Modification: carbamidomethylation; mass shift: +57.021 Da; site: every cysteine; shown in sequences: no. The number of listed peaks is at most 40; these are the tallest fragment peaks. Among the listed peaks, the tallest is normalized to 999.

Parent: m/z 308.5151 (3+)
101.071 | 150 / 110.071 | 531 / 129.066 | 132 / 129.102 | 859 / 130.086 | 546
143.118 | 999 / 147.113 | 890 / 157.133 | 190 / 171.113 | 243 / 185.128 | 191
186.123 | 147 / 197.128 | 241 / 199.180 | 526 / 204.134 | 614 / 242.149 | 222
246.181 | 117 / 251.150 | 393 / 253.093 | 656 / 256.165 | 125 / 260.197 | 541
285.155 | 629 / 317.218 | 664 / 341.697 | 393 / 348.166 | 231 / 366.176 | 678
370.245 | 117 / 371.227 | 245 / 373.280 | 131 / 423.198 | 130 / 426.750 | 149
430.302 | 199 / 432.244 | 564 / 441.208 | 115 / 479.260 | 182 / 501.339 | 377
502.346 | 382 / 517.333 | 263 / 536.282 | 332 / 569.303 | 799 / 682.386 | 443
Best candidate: AGLLHDIGK 98%
Modifications: none
Precursor mass error: -0.2 ppm
Explained intensity: 72%
Bond coverage: 8 of 8
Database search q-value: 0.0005
Observed mass: 922.523 Da
Fragment assignments: 147.113 -> y1 | 204.134 -> y2 | 317.218 -> y3 | 432.244 -> y4 | 569.303 -> y5 | 285.155 -> y5(2+) | 682.386 -> y6 | 341.697 -> y6(2+) | 426.750 -> y8(2+) | 129.066 -> b2 | 242.149 -> b3 | 129.102 -> y1-H2O | 130.086 -> y1-NH3 | 186.123 -> y2-H2O | 101.071 -> a2 | 143.118 -> internal GL-CO | 171.113 -> internal GL | 251.150 -> internal LH | 253.093 -> internal HD | 366.176 -> internal LHD | 423.198 -> internal HDIG | 479.260 -> internal LLHD | 110.071 -> imm H

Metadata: The sample: organism: microbial mat metagenome (Epsilon- and Gammaproteobacteria); material: filamentous microbial biofilm; setting: shallow-water marine gas vent, about 3 m depth; extract: total protein, Laemmli buffer and urea, in-gel trypsin digest; method: label-free nanoLC-MS/MS, C18, Q Exactive HF, data-dependent acquisition. enzyme=trypsin.